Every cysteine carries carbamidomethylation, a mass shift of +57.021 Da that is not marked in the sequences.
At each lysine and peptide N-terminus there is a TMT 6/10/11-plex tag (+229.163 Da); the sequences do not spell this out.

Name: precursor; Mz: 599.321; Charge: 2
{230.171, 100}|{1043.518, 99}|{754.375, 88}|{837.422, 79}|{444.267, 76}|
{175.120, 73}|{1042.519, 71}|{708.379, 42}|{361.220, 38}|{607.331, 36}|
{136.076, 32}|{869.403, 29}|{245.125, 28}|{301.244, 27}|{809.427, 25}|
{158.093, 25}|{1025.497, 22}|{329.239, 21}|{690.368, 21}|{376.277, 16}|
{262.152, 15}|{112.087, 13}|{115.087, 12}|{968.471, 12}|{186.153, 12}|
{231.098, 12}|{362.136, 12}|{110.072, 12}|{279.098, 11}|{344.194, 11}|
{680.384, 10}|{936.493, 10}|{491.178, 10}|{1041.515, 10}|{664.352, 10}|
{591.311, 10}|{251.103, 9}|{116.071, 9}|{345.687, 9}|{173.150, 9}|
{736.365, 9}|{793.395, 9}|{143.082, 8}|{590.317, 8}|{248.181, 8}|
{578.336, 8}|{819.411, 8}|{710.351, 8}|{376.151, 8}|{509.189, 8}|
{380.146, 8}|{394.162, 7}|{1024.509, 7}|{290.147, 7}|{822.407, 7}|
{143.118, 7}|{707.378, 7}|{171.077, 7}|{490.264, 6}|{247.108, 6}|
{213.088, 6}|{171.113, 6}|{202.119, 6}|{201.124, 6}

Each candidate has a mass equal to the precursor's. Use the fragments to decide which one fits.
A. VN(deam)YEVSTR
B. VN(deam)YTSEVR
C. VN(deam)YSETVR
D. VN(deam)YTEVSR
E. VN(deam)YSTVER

D, that is, VN(deam)YTEVSR. Matched ions (b and y): 8 for A, 9 for B, 7 for C, 13 for D and 7 for E.

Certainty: 99%
Ion assignments:
175.120  y1
262.152  y2
361.220  y3
490.264  y4
591.311  y5
754.375  y6
869.403  y7
329.239  b1
444.267  b2
607.331  b3
708.379  b4
837.422  b5
936.493  b6
158.093  y1-NH3
245.125  y2-NH3
344.194  y3-NH3
736.365  y6-H2O
690.368  b4-H2O
819.411  b5-H2O
301.244  a1
680.384  a4
809.427  a5
590.317  prec-H2O++
213.088  int. TE-H2O
231.098  int. TE
251.103  int. N(deam)Y-CO
279.098  int. N(deam)Y
362.136  int. N(deam)YT-H2O
376.151  int. YTE-H2O
380.146  int. N(deam)YT
394.162  int. YTE
509.189  int. N(deam)YTE
112.087  R-NH3 immonium
136.076  Y immonium
230.171  intact tag